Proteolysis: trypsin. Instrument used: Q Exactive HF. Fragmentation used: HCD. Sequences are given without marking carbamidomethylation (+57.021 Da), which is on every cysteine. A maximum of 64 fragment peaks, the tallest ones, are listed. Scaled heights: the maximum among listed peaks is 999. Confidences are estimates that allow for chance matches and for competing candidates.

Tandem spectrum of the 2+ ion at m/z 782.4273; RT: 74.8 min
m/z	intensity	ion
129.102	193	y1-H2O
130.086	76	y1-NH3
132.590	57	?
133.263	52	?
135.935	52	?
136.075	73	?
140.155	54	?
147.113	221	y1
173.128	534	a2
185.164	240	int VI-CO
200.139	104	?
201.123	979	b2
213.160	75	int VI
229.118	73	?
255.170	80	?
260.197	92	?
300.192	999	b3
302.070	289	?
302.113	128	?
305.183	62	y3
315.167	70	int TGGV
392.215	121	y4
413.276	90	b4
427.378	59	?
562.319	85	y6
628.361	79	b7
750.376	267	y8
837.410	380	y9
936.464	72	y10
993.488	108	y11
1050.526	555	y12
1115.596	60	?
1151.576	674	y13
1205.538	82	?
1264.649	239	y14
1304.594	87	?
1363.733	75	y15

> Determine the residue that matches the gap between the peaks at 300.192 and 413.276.
The spacing comes out at 113.084. That corresponds to leucine or isoleucine (L/I), residue mass 113.084.

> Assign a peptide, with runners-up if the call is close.
TVVITGGVSGMGLSASK
Probability: 99%
Alternatives: n/a

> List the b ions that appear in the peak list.
b2, b3, b4 and b7.

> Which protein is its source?
Short-chain dehydrogenase (BSQ49_10045, A0A3Q8CAG1, Liquorilactobacillus hordei), residues 4 to 20.

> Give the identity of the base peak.
That's b3 at m/z 300.192, in other words the first 3 residues (TVV), charge 1+.

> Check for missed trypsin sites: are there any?
The peptide contains none.